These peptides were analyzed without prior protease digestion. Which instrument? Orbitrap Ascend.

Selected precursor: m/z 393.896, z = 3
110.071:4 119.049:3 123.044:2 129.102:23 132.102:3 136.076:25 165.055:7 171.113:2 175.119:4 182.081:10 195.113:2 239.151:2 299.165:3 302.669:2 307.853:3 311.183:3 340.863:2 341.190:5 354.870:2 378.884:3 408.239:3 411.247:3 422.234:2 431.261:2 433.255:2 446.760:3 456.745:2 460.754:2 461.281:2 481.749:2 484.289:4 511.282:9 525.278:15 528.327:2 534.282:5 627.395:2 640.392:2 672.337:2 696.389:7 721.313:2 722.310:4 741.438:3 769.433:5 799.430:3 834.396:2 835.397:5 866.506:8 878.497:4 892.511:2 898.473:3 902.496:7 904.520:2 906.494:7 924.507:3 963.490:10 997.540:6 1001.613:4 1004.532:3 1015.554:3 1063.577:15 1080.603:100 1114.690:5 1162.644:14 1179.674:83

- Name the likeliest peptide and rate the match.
  VRLDREHRV - 99%

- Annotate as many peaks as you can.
  110.071  Imm-H
239.151  b2-NH3
411.247  y3
484.289  b4
640.392  b5
696.389  y5
741.438  a6
769.433  b6
878.497  a7
906.494  b7
924.507  y7
1063.577  y8-NH3
1080.603  y8
1179.674  parent

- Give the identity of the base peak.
  The peak at m/z 1080.603 comes from y8, that is, the last 8 residues (RLDREHRV), charge 1+.